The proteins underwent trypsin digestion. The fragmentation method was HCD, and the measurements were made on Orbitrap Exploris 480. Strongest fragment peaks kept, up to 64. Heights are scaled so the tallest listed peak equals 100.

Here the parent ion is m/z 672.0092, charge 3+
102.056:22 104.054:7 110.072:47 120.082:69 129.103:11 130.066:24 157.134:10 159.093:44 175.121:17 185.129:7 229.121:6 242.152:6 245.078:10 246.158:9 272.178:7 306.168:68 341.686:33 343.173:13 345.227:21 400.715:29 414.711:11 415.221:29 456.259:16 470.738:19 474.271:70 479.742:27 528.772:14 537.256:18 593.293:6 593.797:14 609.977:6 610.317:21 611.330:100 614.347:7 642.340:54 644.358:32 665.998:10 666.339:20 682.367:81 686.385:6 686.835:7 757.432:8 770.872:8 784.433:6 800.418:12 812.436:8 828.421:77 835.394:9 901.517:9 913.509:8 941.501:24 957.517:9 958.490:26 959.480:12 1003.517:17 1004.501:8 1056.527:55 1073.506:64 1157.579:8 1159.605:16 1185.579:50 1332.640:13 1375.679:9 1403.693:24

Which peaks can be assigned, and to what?
102.06 imm E
110.07 imm H
120.08 imm F
159.09 imm W
175.12 y1
229.12 y4-NH3^2
245.08 internal DE
246.16 y2
306.17 y5^2
341.69 y6^2
343.17 b3
345.23 y3
414.71 b6^2
415.22 y7^2
456.26 b4
470.74 y8-H2O^2
474.27 y4
479.74 y8^2
528.77 b8^2
537.26 y9^2
593.29 b9^2
593.80 y10^2
611.33 y5
614.35 a5
642.34 b5
666.00 p-H2O^3
666.34 p-NH3^3
682.37 y6
686.84 y11^2
770.87 b12^2
828.42 b6
835.39 b13^2
913.51 a7
941.50 b7
958.49 y8
1056.53 b8
1073.51 y9
1157.58 a9
1185.58 b9
1332.64 b10
1375.68 a11
1403.69 b11

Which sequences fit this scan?
ADRIWWIDEFAHEVAR (confidence 99%)
Looks chimeric with: AIGVDMLPAMLGR, 2+, precursor 672.37. Ions: b2 185.13, b3 242.15, y6 644.36, y9 1003.52, y11 1159.61